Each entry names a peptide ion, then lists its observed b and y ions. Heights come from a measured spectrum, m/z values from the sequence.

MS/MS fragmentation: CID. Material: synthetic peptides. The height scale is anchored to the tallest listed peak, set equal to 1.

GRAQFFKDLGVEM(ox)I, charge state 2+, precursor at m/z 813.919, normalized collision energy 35
279.137/0.12 (y2)
285.167/0.02 (b3)
408.180/0.13 (y3)
413.226/0.15 (b4)
418.232/0.01 (b7++)
460.742/0.01 (y8++)
507.248/0.04 (y4)
532.288/0.15 (b9++)
534.276/0.02 (y9++)
560.294/0.30 (b5)
564.270/0.13 (y5)
610.333/0.20 (b11++)
671.839/0.02 (y11++)
674.854/0.28 (b12++)
677.354/0.35 (y6)
707.358/0.64 (y12++)
707.362/0.64 (b6)
748.372/0.60 (b13++)
785.408/0.02 (y13++)
792.381/0.23 (y7)
835.457/0.70 (b7)
920.476/0.17 (y8)
950.484/1.00 (b8)
1063.568/0.63 (b9)
1067.544/0.10 (y9)
1120.590/0.18 (b10)
1214.613/0.06 (y10)
1219.658/0.70 (b11)
1342.671/0.01 (y11)
1348.701/0.29 (b12)
1413.708/0.04 (y12)
1495.736/0.01 (b13)

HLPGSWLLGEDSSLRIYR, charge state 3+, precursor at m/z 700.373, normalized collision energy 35
203.116/0.01 (b4++)
226.137/0.01 (y3++)
251.150/0.10 (b2)
304.187/0.01 (y4++)
338.182/0.01 (y2)
348.203/0.01 (b3)
396.214/0.01 (b7++)
404.245/0.01 (y6++)
405.224/0.01 (b4)
447.761/0.02 (y7++)
451.266/0.01 (y3)
481.266/0.01 (b9++)
492.257/0.01 (b5)
505.275/0.01 (y8++)
598.307/0.01 (y10++)
607.367/0.01 (y4)
654.849/0.02 (y11++)
678.336/0.01 (b6)
690.333/0.01 (b13++)
711.391/0.01 (y12++)
720.452/0.01 (y5)
746.875/0.01 (b14++)
791.420/0.01 (b7)
804.431/0.01 (y13++)
807.484/0.01 (y6)
847.947/0.01 (y14++)
876.457/0.02 (y15++)
881.468/0.01 (b16++)
894.516/0.01 (y7)
904.504/0.01 (b8)
924.984/1.00 (y16++)
961.525/0.01 (b9)
962.999/0.01 (b17++)
981.526/0.03 (y17++)
1009.543/0.01 (y8)
1090.568/0.01 (b10)
1138.585/0.01 (y9)
1195.607/0.01 (y10)
1205.595/0.01 (b11)
1694.886/0.01 (y14)

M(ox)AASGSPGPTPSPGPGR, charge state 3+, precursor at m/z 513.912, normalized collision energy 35
165.100/0.01 (y3++)
175.119/0.20 (y1)
219.080/1.00 (b2)
232.140/0.01 (y2)
242.137/0.16 (y5++)
285.653/0.05 (y6++)
290.117/0.59 (b3)
329.193/0.05 (y3)
334.180/0.12 (y7++)
377.149/0.33 (b4)
386.215/0.10 (y4)
434.170/0.12 (b5)
483.267/0.32 (y5)
510.267/0.01 (y11++)
521.202/0.12 (b6)
570.299/0.36 (y6)
582.294/0.12 (y13++)
618.255/0.16 (b7)
625.810/0.24 (y14++)
661.328/0.29 (y15++)
667.352/0.16 (y7)
675.277/0.25 (b8)
696.847/0.20 (y16++)
768.400/0.02 (y8)
865.453/0.03 (y9)
873.377/0.06 (b10)
922.474/0.01 (y10)
1057.462/0.01 (b12)

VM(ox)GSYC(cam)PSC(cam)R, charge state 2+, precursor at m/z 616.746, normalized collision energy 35
175.119/0.01 (y1)
247.111/0.12 (b2)
304.133/0.03 (b3)
335.150/0.03 (y2)
340.136/0.01 (y5++)
391.165/0.10 (b4)
421.668/0.04 (y6++)
422.182/0.04 (y3)
465.184/0.01 (y7++)
493.695/0.02 (y8++)
519.234/0.78 (y4)
554.228/0.12 (b5)
567.212/0.30 (y9++)
679.265/0.42 (y5)
714.259/0.24 (b6)
811.311/0.01 (b7)
842.328/0.32 (y6)
898.343/0.01 (b8)
929.360/0.08 (y7)
986.382/1.00 (y8)
1058.374/0.04 (b9)
1133.417/0.01 (y9)

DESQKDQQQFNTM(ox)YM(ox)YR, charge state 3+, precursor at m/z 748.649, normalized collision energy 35
243.112/0.01 (y3++)
245.077/0.26 (b2)
294.635/0.02 (b5++)
324.644/0.01 (y4++)
332.109/0.06 (b3)
338.182/0.30 (y2)
352.148/0.01 (b6++)
398.162/0.07 (y5++)
416.178/0.05 (b7++)
448.686/0.21 (y6++)
460.167/0.16 (b4)
480.207/0.18 (b8++)
485.218/0.30 (y3)
505.707/0.17 (y7++)
544.236/0.79 (b9++)
579.241/0.40 (y8++)
588.262/0.16 (b5)
617.770/0.99 (b10++)
643.271/0.45 (y9++)
648.281/0.72 (y4)
674.792/0.60 (b11++)
703.289/0.23 (b6)
707.300/0.43 (y10++)
725.316/0.62 (b12++)
771.329/0.12 (y11++)
795.316/0.51 (y5)
798.833/0.27 (b13++)
828.843/0.14 (y12++)
831.348/0.33 (b7)
880.365/0.08 (b14++)
892.890/0.19 (y13++)
896.364/0.66 (y6)
953.883/0.32 (b15++)
956.919/0.21 (y14++)
959.406/0.59 (b8)
1010.407/1.00 (y7)
1035.414/0.21 (b16++)
1064.957/0.01 (y16++)
1087.465/0.50 (b9)
1157.475/0.43 (y8)
1234.533/0.23 (b10)
1285.534/0.08 (y9)
1348.576/0.12 (b11)
1413.593/0.01 (y10)
1449.624/0.01 (b12)